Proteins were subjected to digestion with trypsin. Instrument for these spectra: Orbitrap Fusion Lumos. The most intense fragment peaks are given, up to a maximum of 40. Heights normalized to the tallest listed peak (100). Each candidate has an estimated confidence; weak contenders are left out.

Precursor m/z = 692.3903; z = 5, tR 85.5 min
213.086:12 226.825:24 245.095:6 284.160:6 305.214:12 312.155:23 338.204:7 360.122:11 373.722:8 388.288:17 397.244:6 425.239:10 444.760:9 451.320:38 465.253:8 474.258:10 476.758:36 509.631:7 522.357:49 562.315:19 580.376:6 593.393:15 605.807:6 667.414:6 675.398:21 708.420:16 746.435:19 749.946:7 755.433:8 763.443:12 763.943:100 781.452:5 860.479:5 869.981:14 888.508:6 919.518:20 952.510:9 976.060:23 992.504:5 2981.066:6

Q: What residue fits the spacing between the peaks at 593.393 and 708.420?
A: Gap 115.027: aspartate (D), residue mass 115.027.

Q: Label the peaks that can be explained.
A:
451.320	y1 +K(+304.21)
522.357	y2 +A
593.393	y3 +A
708.420	y4 +D
952.510	y6 +PM(+15.99)
476.758	y6^2+
605.807	y10^2+
562.315	b3 +(+304.21)-GAE
675.398	b4 +L
746.435	b5 +A
860.479	b6 +N
763.943	b9^2+ +SFK(+304.21)
869.981	b11^2+ +PD
919.518	b12^2+ +V
976.060	b13^2+ +I
888.508	y6-CH4SO
444.760	y6-CH4SO^2+
755.433	b9-NH3^2+
213.086	internal PD
245.095	internal PM(+15.99)
312.155	internal PDV
360.122	internal PM(+15.99)D
425.239	internal PDVI
580.376	internal FK(+304.21)
667.414	internal SFK(+304.21)
781.452	internal NSFK(+304.21)
305.214	tag ion

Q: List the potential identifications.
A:
* (+304.21)-GAELANSFK(+304.21)PDVIIALGGGSPM(+15.99)DAAK(+304.21) [near certain]

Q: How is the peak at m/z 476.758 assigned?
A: m/z 476.758 corresponds to y6^2+, i.e. the last 6 residues (PMDAAK), charge 2+.

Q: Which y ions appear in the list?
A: y1, y2, y3, y4, y6 and y10.